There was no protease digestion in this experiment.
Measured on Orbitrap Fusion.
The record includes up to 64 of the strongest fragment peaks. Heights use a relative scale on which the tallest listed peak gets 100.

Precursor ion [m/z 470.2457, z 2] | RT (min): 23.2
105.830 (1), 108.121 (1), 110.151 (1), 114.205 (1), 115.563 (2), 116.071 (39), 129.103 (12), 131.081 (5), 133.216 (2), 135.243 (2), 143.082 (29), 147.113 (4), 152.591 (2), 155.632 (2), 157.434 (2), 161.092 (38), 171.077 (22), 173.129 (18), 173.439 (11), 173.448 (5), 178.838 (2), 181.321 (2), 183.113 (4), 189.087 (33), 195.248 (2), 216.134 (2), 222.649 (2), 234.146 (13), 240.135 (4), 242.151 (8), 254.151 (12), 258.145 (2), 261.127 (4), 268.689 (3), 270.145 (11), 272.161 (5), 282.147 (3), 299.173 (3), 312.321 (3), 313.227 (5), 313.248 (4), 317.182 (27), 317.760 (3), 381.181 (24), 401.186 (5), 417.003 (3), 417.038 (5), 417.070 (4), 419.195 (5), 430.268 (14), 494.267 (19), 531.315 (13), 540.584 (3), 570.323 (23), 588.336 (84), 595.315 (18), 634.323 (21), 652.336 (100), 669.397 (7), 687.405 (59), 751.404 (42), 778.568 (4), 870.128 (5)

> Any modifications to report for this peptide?
Yes, specifically oxidation on M7.

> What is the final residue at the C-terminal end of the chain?
K, that is, lysine.

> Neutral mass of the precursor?
Mass (neutral) 938.477 Da, computed as (m/z − 1.00728) × 2.

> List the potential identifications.
#1 STVGTLM[Oxidation]SK	0.99

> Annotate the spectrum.
y6 (652.336), y6-64 (588.336), y7-64 (687.405), y7 (751.404), a2 (161.092), b2 (189.087), y3-64 (317.182), y3 (381.181), b2-18 (171.077), y6-18 (634.323), y4 (494.267), y5 (595.315), y4-64 (430.268), y2 (234.146), y5-64 (531.315), y1-18 (129.103), internal-GTL-18 (254.151), b3-18 (270.145), internal-GTLM[Oxidation] (419.195), internal-GTL (272.161), y1 (147.113), internal-TVG-18 (240.135), internal-LM[Oxidation] (261.127), y2-18 (216.134), internal-TVG (258.145)

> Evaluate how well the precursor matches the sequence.
Error in ppm: +2.7 (calculated m/z 470.2444).

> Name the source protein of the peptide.
Death-associated protein kinase 1 (DAPK1, P53355), residues 1371 to 1379.